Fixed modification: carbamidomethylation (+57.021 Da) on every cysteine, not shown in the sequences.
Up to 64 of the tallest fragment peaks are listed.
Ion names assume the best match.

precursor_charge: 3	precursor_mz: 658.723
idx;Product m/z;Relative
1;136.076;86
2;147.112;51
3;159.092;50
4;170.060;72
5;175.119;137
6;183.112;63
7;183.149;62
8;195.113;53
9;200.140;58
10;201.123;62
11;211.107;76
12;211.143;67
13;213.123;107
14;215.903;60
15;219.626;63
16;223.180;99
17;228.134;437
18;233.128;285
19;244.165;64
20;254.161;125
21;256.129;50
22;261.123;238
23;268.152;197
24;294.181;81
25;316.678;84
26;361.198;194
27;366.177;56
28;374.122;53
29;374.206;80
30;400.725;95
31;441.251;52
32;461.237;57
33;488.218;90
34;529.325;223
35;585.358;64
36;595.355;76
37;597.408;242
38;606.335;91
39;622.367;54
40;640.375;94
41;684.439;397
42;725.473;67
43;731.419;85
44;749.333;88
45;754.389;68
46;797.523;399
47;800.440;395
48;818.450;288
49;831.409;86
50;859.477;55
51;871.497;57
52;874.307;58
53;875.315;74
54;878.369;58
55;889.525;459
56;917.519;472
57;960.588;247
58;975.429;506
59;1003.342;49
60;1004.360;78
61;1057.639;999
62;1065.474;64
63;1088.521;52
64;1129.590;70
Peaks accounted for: y1+ at 175.119 | y5+ at 597.408 | y6+ at 684.439 | y7+ at 797.523 | y8+ at 960.588 | y9+ at 1057.639 | y9++ at 529.325 | y11++ at 622.367 | b2+ at 254.161 | b4++ at 219.626 | b5++ at 268.152 | b6++ at 316.678 | b7+ at 731.419 | b8+ at 818.450 | b9+ at 917.519 | b8-H2O+ at 800.440 | b8-H2O++ at 400.725 | a9+ at 889.525 | int(LS-H2O) at 183.112 | int(PL-CO) at 183.149 | int(PP) at 195.113 | int(LS) at 201.123 | int(PL) at 211.143 | int(PY-CO) at 233.128 | int(PY) at 261.123 | int(PPV) at 294.181 | int(PYL) at 374.206 | int(PYLS) at 461.237 | immonium Y at 136.076
Match: RPSPPPVSVPYLSPLVLR (0.99)
Modified residues: none; Formula: C93H152N24O23; Monoisotopic mass: 1973.1462 Da; Backbone bonds with an ion: 12 of 17; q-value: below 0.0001; Protein match: DENN domain-containing protein 4C (Dennd4c, A6H8H2); Residues whose order the peaks leave open: R1-P2, S3-P4, P14-L17

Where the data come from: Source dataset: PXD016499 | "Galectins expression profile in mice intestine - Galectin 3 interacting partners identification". The sample was prepared from Mus musculus. Experimental condition: strain: C57BL/6; material: jejunum enterocytes. Proteolysis: trypsin. Peptide fragmentation: HCD.